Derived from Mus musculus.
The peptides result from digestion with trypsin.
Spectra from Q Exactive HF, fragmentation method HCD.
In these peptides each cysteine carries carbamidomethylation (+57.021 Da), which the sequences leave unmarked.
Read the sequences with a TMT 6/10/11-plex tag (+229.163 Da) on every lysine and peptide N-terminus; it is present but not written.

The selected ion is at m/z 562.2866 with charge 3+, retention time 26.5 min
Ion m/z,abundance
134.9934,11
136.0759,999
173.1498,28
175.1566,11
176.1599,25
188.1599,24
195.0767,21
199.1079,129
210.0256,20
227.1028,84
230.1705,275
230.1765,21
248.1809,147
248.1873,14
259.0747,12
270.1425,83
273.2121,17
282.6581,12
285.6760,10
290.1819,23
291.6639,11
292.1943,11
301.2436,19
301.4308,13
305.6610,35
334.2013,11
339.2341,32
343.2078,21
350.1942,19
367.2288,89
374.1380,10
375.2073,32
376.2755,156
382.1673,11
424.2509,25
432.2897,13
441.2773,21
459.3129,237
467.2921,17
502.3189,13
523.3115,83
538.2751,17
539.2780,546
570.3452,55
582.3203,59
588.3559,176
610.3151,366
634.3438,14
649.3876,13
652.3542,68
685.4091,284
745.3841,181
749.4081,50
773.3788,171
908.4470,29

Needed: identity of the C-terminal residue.
Residue: lysine (K).

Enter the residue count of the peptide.
It contains 10 residues.

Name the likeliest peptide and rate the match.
{"HGDAYYPEM[Oxidation]K": "99%"}

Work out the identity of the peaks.
136.0759 imm Y
199.1079 int(PE-CO)
227.1028 int(PE)
230.1705 cleaved tag
270.1425 b3²⁺
305.6610 b4²⁺
339.2341 a1
343.2078 y4-CH4SO²⁺
367.2288 b1
374.1380 int(PEM[Oxidation])
375.2073 y4²⁺
376.2755 y1
424.2509 b2
459.3129 y2-CH4SO
523.3115 y2
538.2751 y6²⁺
539.2780 b3
582.3203 a4
588.3559 y3-CH4SO
610.3151 b4
634.3438 y3-H2O
652.3542 y3
685.4091 y4-CH4SO
745.3841 a5
749.4081 y4
773.3788 b5

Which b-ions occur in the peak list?
b1, b2, b3, b4 and b5.

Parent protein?
Serine/threonine-protein kinase PAK 5 (Pak5, Q8C015), residues 177 to 186.